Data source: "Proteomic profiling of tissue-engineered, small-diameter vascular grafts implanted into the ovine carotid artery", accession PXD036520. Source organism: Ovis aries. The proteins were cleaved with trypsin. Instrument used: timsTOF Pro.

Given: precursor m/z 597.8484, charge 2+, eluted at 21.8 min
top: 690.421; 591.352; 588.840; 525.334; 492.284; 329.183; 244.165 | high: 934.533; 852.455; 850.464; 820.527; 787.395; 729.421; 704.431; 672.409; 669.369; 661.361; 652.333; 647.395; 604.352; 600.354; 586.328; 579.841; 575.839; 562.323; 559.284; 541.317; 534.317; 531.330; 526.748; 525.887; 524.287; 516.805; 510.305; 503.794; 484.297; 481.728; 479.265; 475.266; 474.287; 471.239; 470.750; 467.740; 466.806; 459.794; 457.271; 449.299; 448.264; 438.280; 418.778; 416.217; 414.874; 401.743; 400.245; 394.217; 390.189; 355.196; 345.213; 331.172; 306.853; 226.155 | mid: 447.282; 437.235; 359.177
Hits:
  AGTFKVVFTPK	firm, 99%
Mods: none | Chemical formula: C58H91N13O14 | Theoretical neutral mass: 1193.6808 Da | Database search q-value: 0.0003 | Order not fixed by the main ion series: G2-K5, P10-K11
Peaks accounted for: 226.155 is y2-H2O; 244.165 is y2; 345.213 is y3; 359.177 is b4-H2O; 474.287 is y8-H2O++; 492.284 is y4; 562.323 is y10++; 586.328 is b6-H2O; 588.840 is prec-H2O++; 591.352 is y5; 604.352 is b6; 672.409 is y6-H2O; 690.421 is y6